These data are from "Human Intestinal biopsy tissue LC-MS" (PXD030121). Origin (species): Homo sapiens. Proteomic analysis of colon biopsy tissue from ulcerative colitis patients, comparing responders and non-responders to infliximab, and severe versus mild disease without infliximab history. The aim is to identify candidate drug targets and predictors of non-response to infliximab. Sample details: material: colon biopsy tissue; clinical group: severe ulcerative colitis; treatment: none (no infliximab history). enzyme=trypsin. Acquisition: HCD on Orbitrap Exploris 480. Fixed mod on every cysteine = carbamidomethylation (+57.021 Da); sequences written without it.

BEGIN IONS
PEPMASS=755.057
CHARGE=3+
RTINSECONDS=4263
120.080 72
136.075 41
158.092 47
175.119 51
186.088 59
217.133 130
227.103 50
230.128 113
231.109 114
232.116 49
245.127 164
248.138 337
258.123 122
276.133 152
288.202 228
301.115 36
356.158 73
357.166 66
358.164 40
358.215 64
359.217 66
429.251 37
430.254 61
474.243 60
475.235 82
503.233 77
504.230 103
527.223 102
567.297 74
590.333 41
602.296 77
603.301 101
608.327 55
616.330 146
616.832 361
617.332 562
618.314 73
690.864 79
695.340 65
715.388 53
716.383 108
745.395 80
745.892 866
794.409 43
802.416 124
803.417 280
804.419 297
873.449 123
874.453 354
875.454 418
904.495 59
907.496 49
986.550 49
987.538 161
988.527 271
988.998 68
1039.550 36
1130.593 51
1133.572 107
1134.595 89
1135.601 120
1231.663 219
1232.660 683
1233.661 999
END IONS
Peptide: NADLQVLKPEPELVYEDLR plus a sodium ion in place of a proton (+21.982 Da), site not determined - about even
Neutral mass: 2262.149 Da
Fragment ions: y(13)-NH3²⁺ = 803.417, y(2) = 288.202, y(4)-NH3²⁺ = 258.123, y(9) = 1133.572, y(9)²⁺ = 567.297, y(5) = 695.340, b(2) = 186.088, y(1) = 175.119, b(10) = 1130.593, y(7) = 907.496, a(2) = 158.092, y(6) = 794.409, imm Y = 136.075, y(17)²⁺ = 1039.550, b(3) = 301.115